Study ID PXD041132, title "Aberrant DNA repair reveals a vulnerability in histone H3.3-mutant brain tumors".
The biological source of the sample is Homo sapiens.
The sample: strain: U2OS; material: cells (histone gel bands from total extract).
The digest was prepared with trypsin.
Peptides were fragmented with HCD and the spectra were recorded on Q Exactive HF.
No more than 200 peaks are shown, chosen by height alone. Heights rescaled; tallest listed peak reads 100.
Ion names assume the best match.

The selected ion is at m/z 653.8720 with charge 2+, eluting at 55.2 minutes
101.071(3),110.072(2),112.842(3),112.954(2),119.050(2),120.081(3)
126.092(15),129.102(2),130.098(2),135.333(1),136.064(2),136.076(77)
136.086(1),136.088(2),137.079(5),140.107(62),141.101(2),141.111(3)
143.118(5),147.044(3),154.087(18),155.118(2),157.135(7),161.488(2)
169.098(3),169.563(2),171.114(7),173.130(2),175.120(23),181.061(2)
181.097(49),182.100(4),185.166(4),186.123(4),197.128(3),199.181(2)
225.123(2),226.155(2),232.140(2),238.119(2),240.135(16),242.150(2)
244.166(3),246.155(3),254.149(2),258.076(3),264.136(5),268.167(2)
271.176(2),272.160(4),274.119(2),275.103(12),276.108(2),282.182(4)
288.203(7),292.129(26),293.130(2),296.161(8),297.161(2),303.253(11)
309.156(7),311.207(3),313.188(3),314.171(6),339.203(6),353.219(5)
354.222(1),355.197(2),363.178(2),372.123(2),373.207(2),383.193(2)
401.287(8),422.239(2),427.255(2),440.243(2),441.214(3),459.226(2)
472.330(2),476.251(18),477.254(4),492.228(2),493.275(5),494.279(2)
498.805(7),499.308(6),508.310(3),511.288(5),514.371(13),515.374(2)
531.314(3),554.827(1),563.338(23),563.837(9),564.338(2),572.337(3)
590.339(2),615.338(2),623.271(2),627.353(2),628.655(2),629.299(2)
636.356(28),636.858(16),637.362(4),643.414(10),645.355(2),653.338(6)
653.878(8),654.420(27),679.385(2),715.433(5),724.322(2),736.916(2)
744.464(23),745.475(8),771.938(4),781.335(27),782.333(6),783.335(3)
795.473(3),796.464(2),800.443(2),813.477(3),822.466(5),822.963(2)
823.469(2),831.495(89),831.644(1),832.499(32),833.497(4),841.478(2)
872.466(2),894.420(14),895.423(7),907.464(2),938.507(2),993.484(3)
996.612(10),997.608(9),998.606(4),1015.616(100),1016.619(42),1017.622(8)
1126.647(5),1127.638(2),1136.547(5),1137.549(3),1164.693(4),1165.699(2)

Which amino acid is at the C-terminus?
R (arginine).

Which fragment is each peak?
175.120 = y1, 288.203 = y2, 401.287 = y3, 514.371 = y4, 643.414 = y5, 744.464 = y6, 831.495 = y7, 1015.616 = y8, 508.310 = y8^2+, 572.337 = y9^2+, 292.129 = b2, 476.251 = b3, 271.176 = y2-NH3, 813.477 = y7-H2O, 1126.647 = y9-NH3, 563.338 = y9-H2O^2+, 274.119 = b2-H2O, 275.103 = b2-NH3, 459.226 = b3-NH3, 264.136 = a2, 645.355 = parent-NH3^2+, 244.166 = int(K(+56.03)S-CO), 254.149 = int(K(+56.03)S-H2O), 272.160 = int(K(+56.03)S), 313.188 = int(QK(+56.03)), 355.197 = int(K(+56.03)ST-H2O), 373.207 = int(K(+56.03)ST), 101.071 = Imm-Q, 136.076 = Imm-Y, 137.079 = Imm-Y isotope, 276.108 = b2-NH3 isotope, 293.130 = b2 isotope, 477.254 = b3 isotope, 515.374 = y4 isotope, 563.837 = y9-H2O^2+ isotope, 564.338 = y9-H2O^2+ 2nd isotope, 832.499 = y7 isotope, 833.497 = y7 2nd isotope, 1016.619 = y8 isotope, 1017.622 = y8 2nd isotope

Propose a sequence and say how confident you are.
YQK(+56.03)STELLIR, probability 90%

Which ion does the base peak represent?
Peak at m/z 1015.616, assigned y8: the last 8 residues (KSTELLIR), charge 1+.

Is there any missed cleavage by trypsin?
No missed sites.

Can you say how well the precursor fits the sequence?
Theoretical m/z = 653.8719, thus error = +0.1 ppm.

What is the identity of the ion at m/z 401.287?
m/z: 401.287 | Ion: y3 | Description: the last 3 residues (LIR), charge 1+